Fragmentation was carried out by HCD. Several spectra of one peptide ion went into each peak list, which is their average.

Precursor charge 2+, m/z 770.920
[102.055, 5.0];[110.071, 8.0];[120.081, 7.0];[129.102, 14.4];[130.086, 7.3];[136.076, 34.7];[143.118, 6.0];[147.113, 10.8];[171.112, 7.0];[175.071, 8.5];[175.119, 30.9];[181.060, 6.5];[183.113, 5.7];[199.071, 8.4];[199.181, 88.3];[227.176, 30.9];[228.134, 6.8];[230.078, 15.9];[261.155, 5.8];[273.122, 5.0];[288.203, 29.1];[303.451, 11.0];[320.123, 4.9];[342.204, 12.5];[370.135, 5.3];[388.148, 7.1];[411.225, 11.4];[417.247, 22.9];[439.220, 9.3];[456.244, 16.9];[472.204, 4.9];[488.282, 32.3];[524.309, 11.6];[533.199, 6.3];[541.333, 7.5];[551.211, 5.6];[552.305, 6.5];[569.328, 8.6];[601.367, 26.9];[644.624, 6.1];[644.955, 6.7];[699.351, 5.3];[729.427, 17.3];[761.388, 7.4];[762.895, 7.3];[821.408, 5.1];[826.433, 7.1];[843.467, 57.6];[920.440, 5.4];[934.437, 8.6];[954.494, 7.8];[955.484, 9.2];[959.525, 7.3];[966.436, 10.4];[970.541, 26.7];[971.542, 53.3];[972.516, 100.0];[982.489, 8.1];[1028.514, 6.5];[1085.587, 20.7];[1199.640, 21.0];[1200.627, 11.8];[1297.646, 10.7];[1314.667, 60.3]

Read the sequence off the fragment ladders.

Precursor m/z 770.920, charge 2+, neutral mass 1539.825 Da.

y series | from C-terminus | start H2O + H+ (19.018):
y1 175.119: +156.101 = R
y2 288.203: +113.084 = L/I
y3 417.247: +129.044 = E
y4 488.282: +71.035 = A
y5 601.367: +113.085 = L/I
y6 729.427: +128.060 = Q
y7 843.467: +114.040 = N
y8 972.516: +129.049 = E
y9 1085.587: +113.071 = L/I
y10 1199.640: +114.053 = N
y11 1314.667: +115.027 = D
Final y -> MH+: 226.17 = a mass that would fit L/I + L/I

With a proton (1.007) as the starting point, the b ladder from the N-terminus reads:
b2 227.176: +226.169 = a mass that would fit L/I + L/I
b3 342.204: +115.028 = D
b4 456.244: +114.040 = N
b5 569.328: +113.084 = L/I

Sequence with mass gaps: (226.169 Da)DNLENQLAELR. I and L are not distinguished.

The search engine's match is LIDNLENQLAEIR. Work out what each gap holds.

226.169 Da is LI, whose residues add up to 226.168.
The peptide's calculated mass is 1539.826 Da.

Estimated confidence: very strong, 99%
Ion assignments:
| m/z | ion |
|---|---|
| 102.055 | E immonium |
| 175.119 | y1 |
| 199.181 | a2 |
| 227.176 | b2 |
| 228.134 | int(NL) |
| 230.078 | int(DN) |
| 288.203 | y2 |
| 342.204 | b3 |
| 417.247 | y3 |
| 439.220 | b4-NH3 |
| 456.244 | b4 |
| 472.204 | int(DNLE) |
| 488.282 | y4 |
| 541.333 | a5 |
| 552.305 | b5-NH3 |
| 569.328 | b5 |
| 601.367 | y5 |
| 729.427 | y6 |
| 826.433 | y7-NH3 |
| 843.467 | y7 |
| 954.494 | y8-H2O |
| 955.484 | y8-NH3 |
| 972.516 | y8 |
| 1085.587 | y9 |
| 1199.640 | y10 |
| 1200.627 | y10 isotope |
| 1297.646 | y11-NH3 |
| 1314.667 | y11 |